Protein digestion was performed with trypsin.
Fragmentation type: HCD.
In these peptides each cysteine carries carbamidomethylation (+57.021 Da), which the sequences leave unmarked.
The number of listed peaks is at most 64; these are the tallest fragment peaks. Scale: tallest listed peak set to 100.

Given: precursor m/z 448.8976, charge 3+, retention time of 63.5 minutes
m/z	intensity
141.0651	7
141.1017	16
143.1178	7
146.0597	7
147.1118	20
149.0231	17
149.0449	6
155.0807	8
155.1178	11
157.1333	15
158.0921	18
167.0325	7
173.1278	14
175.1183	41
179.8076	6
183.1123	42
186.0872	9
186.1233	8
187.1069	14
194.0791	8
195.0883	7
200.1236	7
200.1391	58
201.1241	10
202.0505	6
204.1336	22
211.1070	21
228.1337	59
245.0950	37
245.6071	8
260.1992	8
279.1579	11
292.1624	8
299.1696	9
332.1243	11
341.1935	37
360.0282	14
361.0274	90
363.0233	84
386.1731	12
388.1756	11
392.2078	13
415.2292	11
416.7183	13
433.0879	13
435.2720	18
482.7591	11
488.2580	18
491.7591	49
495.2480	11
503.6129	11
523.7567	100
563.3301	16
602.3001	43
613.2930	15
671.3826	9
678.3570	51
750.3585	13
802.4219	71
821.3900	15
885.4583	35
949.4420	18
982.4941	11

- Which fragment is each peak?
  - y1, 147.1118
- y2, 204.1336
- y3, 341.1935
- y4, 488.2580
- y5, 602.3001
- y7, 802.4219
- y8, 949.4420
- y9²⁺, 523.7567
- b2, 228.1337
- b3, 299.1696
- y2-H2O, 186.1233
- y2-NH3, 187.1069
- y8-CH4SO, 885.4583
- y9-CH4SO²⁺, 491.7591
- b2-NH3, 211.1070
- a2, 200.1391
- PM(ox)S internal, 332.1243

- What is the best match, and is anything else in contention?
  LNAPM(ox)SLNFHGK - near certain, 99%

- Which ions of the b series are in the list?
  b2 and b3.